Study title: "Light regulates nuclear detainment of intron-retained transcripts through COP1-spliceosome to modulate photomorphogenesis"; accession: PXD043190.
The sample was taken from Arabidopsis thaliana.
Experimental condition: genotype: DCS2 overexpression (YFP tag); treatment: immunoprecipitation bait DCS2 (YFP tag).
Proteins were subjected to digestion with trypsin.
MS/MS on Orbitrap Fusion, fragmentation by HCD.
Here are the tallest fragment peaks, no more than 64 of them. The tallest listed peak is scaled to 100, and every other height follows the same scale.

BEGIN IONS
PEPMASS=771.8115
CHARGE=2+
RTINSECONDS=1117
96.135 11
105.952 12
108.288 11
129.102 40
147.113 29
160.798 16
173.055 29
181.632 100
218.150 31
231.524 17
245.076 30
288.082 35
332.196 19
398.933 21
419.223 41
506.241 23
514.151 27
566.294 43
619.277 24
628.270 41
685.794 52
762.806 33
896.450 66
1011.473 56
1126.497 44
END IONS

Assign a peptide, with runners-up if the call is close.
GDDEDDSDKFSNAK - secure, 99%

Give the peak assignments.
* 147.11 = y1
* 218.15 = y2
* 332.20 = y3
* 419.22 = y4
* 566.29 = y5
* 896.45 = y8
* 1011.47 = y9
* 506.24 = y9^2
* 1126.50 = y10
* 628.27 = y11^2
* 685.79 = y12^2
* 173.06 = b2
* 288.08 = b3
* 129.10 = y1-H2O
* 619.28 = y11-H2O^2
* 514.15 = b5-H2O
* 762.81 = precursor-H2O^2
* 245.08 = int DE

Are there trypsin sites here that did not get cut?
The chain stayed uncut after K9, which makes 1.

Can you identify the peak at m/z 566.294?
The identity of the m/z 566.294 peak is y5: the last 5 residues (FSNAK), charge 1+.

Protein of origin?
(thale cress) hypothetical protein (AT9943_LOCUS2847, A0A7G2DZ50), residues 15 to 28; the same sequence is also encoded elsewhere (other genes: 1).